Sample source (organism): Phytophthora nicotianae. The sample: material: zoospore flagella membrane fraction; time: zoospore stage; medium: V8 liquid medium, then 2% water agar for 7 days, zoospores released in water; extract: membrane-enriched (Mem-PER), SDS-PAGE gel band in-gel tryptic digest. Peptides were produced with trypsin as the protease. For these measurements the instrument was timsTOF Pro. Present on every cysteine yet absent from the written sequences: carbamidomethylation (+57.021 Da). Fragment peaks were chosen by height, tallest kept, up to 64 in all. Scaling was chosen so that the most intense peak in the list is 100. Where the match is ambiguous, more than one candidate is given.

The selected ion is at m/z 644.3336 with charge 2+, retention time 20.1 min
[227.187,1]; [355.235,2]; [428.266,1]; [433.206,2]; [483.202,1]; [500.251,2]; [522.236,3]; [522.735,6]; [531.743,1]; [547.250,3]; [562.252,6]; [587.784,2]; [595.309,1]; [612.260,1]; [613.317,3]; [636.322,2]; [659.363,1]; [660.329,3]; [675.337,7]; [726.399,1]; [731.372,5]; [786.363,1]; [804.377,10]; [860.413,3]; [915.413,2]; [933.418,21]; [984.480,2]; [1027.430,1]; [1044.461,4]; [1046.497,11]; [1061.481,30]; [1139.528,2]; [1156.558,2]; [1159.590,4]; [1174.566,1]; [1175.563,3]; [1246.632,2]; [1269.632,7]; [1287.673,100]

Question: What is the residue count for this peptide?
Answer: Number of residues: 10.

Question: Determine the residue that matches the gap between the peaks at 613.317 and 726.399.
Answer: gap=113.082; residue=leucine or isoleucine (L/I); residue mass=113.084

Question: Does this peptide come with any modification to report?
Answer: Negative.

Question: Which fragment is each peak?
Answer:
m/z 355.24: b3
m/z 433.21: y3
m/z 522.24: y8-H2O^2
m/z 522.74: y8-NH3^2
m/z 562.25: y4
m/z 587.78: y9^2
m/z 595.31: b5-H2O
m/z 613.32: b5
m/z 675.34: y5
m/z 726.40: b6
m/z 786.36: y6-H2O
m/z 804.38: y6
m/z 915.41: y7-H2O
m/z 933.42: y7
m/z 984.48: b8
m/z 1044.46: y8-NH3
m/z 1061.48: y8
m/z 1156.56: y9-H2O
m/z 1174.57: y9

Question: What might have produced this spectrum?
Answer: LLQEELEEER
Conf.: 90%
Could also be: nothing close

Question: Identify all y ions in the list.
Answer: y3, y4, y5, y6, y7, y8 and y9.

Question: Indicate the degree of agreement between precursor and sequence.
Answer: A theoretical m/z of 644.3250 puts the error at +13.4 ppm.

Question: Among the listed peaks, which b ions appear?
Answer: b3, b5, b6 and b8.